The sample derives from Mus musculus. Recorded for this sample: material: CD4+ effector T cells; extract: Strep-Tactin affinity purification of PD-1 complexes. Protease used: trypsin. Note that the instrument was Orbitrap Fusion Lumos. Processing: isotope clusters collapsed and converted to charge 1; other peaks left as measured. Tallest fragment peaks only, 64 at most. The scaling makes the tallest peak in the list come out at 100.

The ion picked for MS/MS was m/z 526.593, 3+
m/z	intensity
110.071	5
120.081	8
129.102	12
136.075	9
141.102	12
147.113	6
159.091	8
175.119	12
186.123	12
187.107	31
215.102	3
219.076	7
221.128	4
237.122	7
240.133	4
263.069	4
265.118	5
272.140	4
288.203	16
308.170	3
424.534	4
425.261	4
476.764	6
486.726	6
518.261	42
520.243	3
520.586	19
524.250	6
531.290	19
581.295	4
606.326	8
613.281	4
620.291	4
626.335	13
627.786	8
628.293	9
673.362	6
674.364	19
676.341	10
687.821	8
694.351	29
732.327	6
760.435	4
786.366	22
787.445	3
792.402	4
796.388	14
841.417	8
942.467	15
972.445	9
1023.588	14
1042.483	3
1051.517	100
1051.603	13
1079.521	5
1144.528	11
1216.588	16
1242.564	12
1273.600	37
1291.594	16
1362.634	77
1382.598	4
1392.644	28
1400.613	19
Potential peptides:
1. K[+57.0215]TFTAWC[+57.0215]NSHLR (confidence 65%)
2. [+57.0215]-KTFTAWC[+57.0215]NSHLR (confidence 25%)
Positional isomers that this scan does not fully resolve.
Peak labels under the best match: 518.26 b4-NH3; 1392.64 y11; 786.37 y6; 520.59 p-H2O^3; 288.20 y2; 1291.59 y10; 626.34 y5; 175.12 y1; 1144.53 y9; 972.45 y7; 120.08 imm F; 606.33 b5; 687.82 y11-H2O^2; 159.09 imm W; 486.73 y7^2; 110.07 imm H; 425.26 y3; 792.40 b6